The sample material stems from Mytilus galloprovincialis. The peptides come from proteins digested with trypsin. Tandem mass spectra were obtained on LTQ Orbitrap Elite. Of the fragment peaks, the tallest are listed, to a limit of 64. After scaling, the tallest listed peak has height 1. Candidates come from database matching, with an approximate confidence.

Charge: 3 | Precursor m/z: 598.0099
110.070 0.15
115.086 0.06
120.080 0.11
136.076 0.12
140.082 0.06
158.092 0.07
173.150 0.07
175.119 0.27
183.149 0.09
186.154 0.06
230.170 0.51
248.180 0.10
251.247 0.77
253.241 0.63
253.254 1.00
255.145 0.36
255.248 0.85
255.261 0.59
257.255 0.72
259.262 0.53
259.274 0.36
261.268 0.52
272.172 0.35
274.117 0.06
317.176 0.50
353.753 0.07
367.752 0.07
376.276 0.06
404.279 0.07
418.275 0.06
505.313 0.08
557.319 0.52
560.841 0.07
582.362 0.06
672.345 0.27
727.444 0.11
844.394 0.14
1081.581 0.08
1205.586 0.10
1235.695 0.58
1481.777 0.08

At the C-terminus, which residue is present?
R = arginine.

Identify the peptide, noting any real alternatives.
{"(+229.16)-K(+229.16)FTIGDDWVPR": "99%"}

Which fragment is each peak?
imm F: 120.080
y1-NH3: 158.092
y1: 175.119
tag ion: 230.170
y2-NH3: 255.145
y2: 272.172
b2^2+: 367.752
b3^2+: 418.275
y4: 557.319
b6^2+: 560.841
y5: 672.345
y7: 844.394
y10: 1205.586
b7: 1235.695

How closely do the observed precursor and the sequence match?
Against the calculated m/z of 598.0101, the error is -0.4 ppm.

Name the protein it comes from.
Ubiquitin carboxyl-terminal hydrolase (MGAL_10B002486, A0A8B6DLY5), residues 562 to 572.

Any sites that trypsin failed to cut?
Yes; the enzyme missed 1, after K1.

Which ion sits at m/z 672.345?
m/z 672.345 = y5; the last 5 residues (DWVPR), charge 1+.